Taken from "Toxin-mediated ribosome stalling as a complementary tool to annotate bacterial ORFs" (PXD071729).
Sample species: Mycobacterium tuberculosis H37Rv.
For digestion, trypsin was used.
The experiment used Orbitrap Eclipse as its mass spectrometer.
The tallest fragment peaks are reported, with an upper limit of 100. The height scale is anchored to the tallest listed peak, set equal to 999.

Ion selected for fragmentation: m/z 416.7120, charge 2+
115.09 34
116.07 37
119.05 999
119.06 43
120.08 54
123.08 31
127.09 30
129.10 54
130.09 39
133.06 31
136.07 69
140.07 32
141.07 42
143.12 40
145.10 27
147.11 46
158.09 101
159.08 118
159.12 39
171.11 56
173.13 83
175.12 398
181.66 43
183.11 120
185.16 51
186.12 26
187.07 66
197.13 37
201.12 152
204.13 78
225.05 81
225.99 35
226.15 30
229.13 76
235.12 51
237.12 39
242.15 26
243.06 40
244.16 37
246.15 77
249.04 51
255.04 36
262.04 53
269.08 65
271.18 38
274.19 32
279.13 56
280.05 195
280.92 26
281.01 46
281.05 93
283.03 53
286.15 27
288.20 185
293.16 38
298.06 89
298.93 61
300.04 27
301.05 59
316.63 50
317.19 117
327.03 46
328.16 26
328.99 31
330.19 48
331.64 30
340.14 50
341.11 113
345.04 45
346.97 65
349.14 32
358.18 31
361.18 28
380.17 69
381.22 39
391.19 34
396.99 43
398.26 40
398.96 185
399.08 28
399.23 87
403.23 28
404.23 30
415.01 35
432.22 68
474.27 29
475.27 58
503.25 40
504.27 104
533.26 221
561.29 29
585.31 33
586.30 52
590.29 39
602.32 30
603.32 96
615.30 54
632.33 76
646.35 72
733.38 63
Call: DALTDAAR (near certain)
Mass error: +1.0 ppm; Intensity explained: 19%; Bond coverage: 6 of 7; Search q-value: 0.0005; Measured neutral mass: 831.409 Da; Stretches of unproven order: D1-A2
Ion assignments: 175.12 y1 | 533.26 y5 | 159.08 a2 | 317.19 y3 | 158.09 y1-NH3 | 246.15 y2 | 229.13 y2-NH3 | 646.35 y6 | 432.22 y4 | 187.07 b2